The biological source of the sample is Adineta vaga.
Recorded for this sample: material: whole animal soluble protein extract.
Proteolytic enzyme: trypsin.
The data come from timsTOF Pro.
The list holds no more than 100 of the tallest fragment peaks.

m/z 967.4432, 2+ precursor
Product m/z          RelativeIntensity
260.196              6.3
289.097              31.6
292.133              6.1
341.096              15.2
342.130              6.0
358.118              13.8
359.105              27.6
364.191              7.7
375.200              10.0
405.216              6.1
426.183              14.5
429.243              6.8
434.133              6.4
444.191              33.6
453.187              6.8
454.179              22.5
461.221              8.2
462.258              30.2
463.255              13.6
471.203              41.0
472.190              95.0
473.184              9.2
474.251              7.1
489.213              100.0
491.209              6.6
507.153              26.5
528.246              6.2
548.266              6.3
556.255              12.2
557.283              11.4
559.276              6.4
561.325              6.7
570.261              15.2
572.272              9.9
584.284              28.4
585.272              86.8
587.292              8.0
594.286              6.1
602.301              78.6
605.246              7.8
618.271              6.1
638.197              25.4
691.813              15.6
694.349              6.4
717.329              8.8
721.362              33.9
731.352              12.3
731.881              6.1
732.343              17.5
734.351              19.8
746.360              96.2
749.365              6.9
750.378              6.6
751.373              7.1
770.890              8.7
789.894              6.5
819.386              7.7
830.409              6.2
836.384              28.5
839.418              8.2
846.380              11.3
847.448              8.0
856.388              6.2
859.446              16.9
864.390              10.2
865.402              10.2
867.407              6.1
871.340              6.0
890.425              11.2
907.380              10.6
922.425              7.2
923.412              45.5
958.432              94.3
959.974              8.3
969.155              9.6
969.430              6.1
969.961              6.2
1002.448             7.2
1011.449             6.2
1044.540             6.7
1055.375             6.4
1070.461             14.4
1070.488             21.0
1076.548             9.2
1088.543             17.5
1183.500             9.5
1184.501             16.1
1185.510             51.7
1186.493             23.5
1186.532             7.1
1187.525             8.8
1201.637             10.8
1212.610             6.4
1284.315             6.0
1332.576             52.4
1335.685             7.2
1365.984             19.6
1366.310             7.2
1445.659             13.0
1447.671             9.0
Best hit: QC(+71.04)SVIFDFSDC(+57.02)VSDLK (moderate)
Annotation:
y2 260.196
a4 461.221
y4 462.258
b4-H2O 471.203
b4-NH3 472.190
b4 489.213
y5 561.325
b5-H2O 584.284
b5-NH3 585.272
b5 602.301
y6 721.362
b6-H2O 731.352
b6-NH3 732.343
b6 749.365
y7 836.384
b7-H2O 846.380
b7 864.390
y8 923.412
precursor-H2O^2 958.432
b8 1011.449
y9 1070.488
y10 1185.510
y11 1332.576
y12 1445.659